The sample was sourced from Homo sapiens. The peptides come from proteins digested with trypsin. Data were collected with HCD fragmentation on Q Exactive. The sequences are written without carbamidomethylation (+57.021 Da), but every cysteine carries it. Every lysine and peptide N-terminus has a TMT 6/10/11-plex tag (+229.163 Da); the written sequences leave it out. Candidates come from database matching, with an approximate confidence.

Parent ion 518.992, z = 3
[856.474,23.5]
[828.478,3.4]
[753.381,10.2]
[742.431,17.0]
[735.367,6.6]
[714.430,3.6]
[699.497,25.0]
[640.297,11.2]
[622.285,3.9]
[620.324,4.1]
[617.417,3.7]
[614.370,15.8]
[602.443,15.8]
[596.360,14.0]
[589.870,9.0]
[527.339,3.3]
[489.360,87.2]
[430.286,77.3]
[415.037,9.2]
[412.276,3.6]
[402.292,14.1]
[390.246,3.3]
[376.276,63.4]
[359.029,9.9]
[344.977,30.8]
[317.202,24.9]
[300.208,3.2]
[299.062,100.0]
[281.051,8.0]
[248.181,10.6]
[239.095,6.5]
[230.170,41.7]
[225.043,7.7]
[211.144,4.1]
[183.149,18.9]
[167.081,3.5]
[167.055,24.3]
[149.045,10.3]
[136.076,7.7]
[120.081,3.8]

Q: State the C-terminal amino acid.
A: Lysine, symbol K.

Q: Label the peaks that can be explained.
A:
y1+	376.276
y2+	489.360
y3+	602.443
y4+	699.497
b1+	317.202
b2+	430.286
b3+	527.339
b4+	614.370
b5+	742.431
b6+	856.474
b2-H2O+	412.276
b4-H2O+	596.360
a2+	402.292
a5+	714.430
a6+	828.478
internal LP-CO	183.149
internal LP	211.144
whole tag	230.170

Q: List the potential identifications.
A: SLPSQNPILK (prob. 99%)

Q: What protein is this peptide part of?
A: Serrate RNA effector molecule homolog (SRRT, Q9BXP5), residues 550 to 559.